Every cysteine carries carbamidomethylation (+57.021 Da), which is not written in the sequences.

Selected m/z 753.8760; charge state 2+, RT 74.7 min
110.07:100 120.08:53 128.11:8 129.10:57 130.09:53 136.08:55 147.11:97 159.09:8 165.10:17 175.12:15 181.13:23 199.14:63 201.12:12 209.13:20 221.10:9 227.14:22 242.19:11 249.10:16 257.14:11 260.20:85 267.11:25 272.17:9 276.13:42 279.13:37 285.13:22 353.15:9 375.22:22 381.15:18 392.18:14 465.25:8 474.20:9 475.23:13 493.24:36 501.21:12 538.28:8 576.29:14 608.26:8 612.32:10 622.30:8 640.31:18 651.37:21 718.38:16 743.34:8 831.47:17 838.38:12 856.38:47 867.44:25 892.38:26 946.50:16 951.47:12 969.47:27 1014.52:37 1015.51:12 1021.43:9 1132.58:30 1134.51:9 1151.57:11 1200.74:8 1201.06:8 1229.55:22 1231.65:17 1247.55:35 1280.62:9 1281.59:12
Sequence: [Acetyl]-ALEHFTDLYDIK
P(correct): 80%
Peak annotations: 147.11 y1, 260.20 y2, 375.22 y3, 538.28 y4, 651.37 y5, 867.44 y7, 1014.52 y8, 1151.57 y9, 576.29 y9^2+, 1280.62 y10, 227.14 b2, 493.24 b4, 640.31 b5, 856.38 b7, 969.47 b8, 1247.55 b10, 129.10 y1-H2O, 130.09 y1-NH3, 242.19 y2-H2O, 209.13 b2-H2O, 475.23 b4-H2O, 622.30 b5-H2O, 838.38 b7-H2O, 951.47 b8-H2O, 1229.55 b10-H2O, 199.14 a2, 465.25 a4, 249.10 int. EH-H2O, 257.14 int. HF-CO, 267.11 int. EH, 285.13 int. HF, 392.18 int. DLY, 110.07 imm(H), 120.08 imm(F), 136.08 imm(Y)

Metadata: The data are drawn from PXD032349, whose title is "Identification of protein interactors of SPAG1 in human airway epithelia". Organism: Homo sapiens. Protease for the digest: trypsin. Spectra from Q Exactive HF, fragmentation method HCD.